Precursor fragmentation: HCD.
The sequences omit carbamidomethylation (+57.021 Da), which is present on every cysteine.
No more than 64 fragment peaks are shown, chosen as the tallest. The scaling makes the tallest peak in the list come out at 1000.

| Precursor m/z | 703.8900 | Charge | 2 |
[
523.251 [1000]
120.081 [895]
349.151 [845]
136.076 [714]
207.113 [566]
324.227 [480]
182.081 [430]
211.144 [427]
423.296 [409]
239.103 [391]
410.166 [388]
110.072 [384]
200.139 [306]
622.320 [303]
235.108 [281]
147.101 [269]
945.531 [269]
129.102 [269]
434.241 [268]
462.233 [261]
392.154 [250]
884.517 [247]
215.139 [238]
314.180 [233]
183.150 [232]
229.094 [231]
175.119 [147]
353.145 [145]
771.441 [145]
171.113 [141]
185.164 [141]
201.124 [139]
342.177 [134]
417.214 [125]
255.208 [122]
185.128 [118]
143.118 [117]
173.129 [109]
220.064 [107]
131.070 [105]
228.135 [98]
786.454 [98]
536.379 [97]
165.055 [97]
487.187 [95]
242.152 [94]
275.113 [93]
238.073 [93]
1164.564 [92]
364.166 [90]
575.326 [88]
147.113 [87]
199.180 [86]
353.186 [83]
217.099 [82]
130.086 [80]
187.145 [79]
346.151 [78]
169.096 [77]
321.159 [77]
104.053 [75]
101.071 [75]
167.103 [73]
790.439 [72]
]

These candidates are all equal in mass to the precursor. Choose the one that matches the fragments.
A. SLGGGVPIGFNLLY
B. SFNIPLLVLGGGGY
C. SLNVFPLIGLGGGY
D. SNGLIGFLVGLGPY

B - SFNIPLLVLGGGGY.

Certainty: firm, 99%
Ion assignments:
182.08: y1
239.10: y2
353.15: y4
410.17: y5
523.25: y6
622.32: y7
235.11: b2
349.15: b3
462.23: b4
884.52: b8
217.10: b2-H2O
207.11: a2
321.16: a3
434.24: a4
143.12: int LG-CO
171.11: int LG
183.15: int IP-CO
200.14: int NI-CO
211.14: int IP
228.14: int NI
229.09: int GGGG
324.23: int IPL
423.30: int PLLV
536.38: int PLLVL
120.08: imm F
136.08: imm Y